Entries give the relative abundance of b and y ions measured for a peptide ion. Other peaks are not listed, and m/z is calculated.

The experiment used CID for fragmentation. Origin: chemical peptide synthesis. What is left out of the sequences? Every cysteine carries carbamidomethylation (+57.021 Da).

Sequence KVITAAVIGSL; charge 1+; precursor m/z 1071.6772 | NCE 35
341.255 = 2.0 "b3"
442.302 = 2.0 "b4"
513.340 = 5.0 "b5"
584.377 = 13.0 "b6"
683.445 = 59.0 "b7"
731.430 = 1.0 "y8"
796.529 = 100.0 "b8"
853.551 = 43.0 "b9"
940.583 = 51.0 "b10"

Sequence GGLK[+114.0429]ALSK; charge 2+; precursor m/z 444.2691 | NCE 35
147.113 = 10.0 "y1"
228.134 = 7.0 "b3"
234.145 = 32.0 "y2"
271.158 = 2.0 "b5 2+"
327.700 = 1.0 "b6 2+"
330.706 = 6.0 "y5 2+"
347.229 = 17.0 "y3"
371.216 = 2.0 "b7 2+"
387.248 = 100.0 "y6 2+"
415.758 = 72.0 "y7 2+"
418.266 = 46.0 "y4"
470.272 = 24.0 "b4"
541.309 = 14.0 "b5"
654.393 = 42.0 "b6"
660.404 = 40.0 "y5"
741.425 = 23.0 "b7"
773.488 = 11.0 "y6"

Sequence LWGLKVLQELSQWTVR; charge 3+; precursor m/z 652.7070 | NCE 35
274.187 = 7.0 "y2"
281.161 = 1.0 "y4 2+"
300.171 = 11.0 "b2"
345.190 = 1.0 "y5 2+"
357.192 = 2.0 "b3"
375.235 = 13.0 "y3"
388.706 = 3.0 "y6 2+"
445.248 = 3.0 "y7 2+"
469.795 = 2.0 "b8 2+"
470.276 = 5.0 "b4"
509.769 = 1.0 "y8 2+"
534.316 = 22.0 "b9 2+"
561.314 = 32.0 "y4"
573.799 = 3.0 "y9 2+"
590.858 = 16.0 "b10 2+"
598.371 = 4.0 "b5"
630.341 = 2.0 "y10 2+"
634.374 = 26.0 "b11 2+"
689.373 = 29.0 "y5"
697.440 = 2.0 "b6"
698.403 = 16.0 "b12 2+"
743.922 = 3.0 "y12 2+"
776.405 = 45.0 "y6"
791.443 = 17.0 "b13 2+"
800.464 = 3.0 "y13 2+"
810.524 = 5.0 "b7"
828.975 = 100.0 "y14 2+"
841.967 = 26.0 "b14 2+"
889.489 = 8.0 "y7"
891.501 = 5.0 "b15 2+"
922.015 = 6.0 "y15 2+"
938.582 = 6.0 "b8"
1018.532 = 5.0 "y8"
1067.625 = 10.0 "b9"
1180.709 = 4.0 "b10"
1267.741 = 1.0 "b11"

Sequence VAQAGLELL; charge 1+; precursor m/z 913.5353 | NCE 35
370.208 = 2.0 "b4"
427.230 = 2.0 "b5"
540.314 = 12.0 "b6"
544.334 = 1.0 "y5"
615.371 = 8.0 "y6"
669.357 = 47.0 "b7"
743.430 = 12.0 "y7"
782.441 = 100.0 "b8"

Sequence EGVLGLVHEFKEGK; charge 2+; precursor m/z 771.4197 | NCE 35
286.140 = 11.0 "b3"
333.177 = 11.0 "y3"
399.224 = 6.0 "b4"
403.232 = 2.0 "b8 2+"
437.725 = 6.0 "y7 2+"
456.245 = 6.0 "b5"
461.272 = 13.0 "y4"
467.753 = 4.0 "b9 2+"
487.259 = 3.0 "y8 2+"
541.287 = 17.0 "b10 2+"
543.801 = 12.0 "y9 2+"
569.329 = 14.0 "b6"
572.311 = 35.0 "y10 2+"
605.335 = 3.0 "b11 2+"
608.340 = 27.0 "y5"
628.854 = 64.0 "y11 2+"
668.398 = 12.0 "b7"
669.856 = 19.0 "b12 2+"
678.388 = 22.0 "y12 2+"
698.367 = 42.0 "b13 2+"
706.898 = 75.0 "y13 2+"
737.383 = 30.0 "y6"
805.457 = 22.0 "b8"
874.442 = 100.0 "y7"
934.499 = 27.0 "b9"
973.510 = 64.0 "y8"
1081.568 = 20.0 "b10"
1086.594 = 19.0 "y9"
1143.616 = 62.0 "y10"
1209.663 = 18.0 "b11"
1256.700 = 15.0 "y11"
1338.705 = 10.0 "b12"
1395.727 = 6.0 "b13"

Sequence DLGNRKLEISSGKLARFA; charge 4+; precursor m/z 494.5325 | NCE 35
229.118 = 3.0 "b2"
289.176 = 6.0 "y5 2+"
353.224 = 1.0 "y6 2+"
381.735 = 1.0 "y7 2+"
393.224 = 3.0 "y3"
399.235 = 3.0 "b7 2+"
431.250 = 2.0 "y12 3+"
464.262 = 18.0 "y4"
466.928 = 4.0 "b13 3+"
468.767 = 4.0 "y9 2+"
504.623 = 2.0 "b14 3+"
525.309 = 5.0 "y10 2+"
525.982 = 3.0 "y14 3+"
563.997 = 4.0 "y15 3+"
577.346 = 24.0 "y5"
580.336 = 2.0 "b16 3+"
583.004 = 100.0 "y16 3+"
589.830 = 9.0 "y11 2+"
620.699 = 3.0 "y17 3+"
629.358 = 1.0 "b17 3+"
635.841 = 4.0 "b12 2+"
646.372 = 6.0 "y12 2+"
684.379 = 2.0 "b6"
699.889 = 13.0 "b13 2+"

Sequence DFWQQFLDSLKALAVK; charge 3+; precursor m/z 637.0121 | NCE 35
263.103 = 6.0 "b2"
315.221 = 3.0 "y6 2+"
415.279 = 4.0 "y8 2+"
449.182 = 7.0 "b3"
472.792 = 6.0 "y9 2+"
501.340 = 2.0 "y5"
529.334 = 3.0 "y10 2+"
577.241 = 3.0 "b4"
602.869 = 9.0 "y11 2+"
666.898 = 34.0 "y12 2+"
705.299 = 2.0 "b5"
730.927 = 25.0 "y13 2+"
823.967 = 100.0 "y14 2+"
829.551 = 4.0 "y8"
965.452 = 1.0 "b7"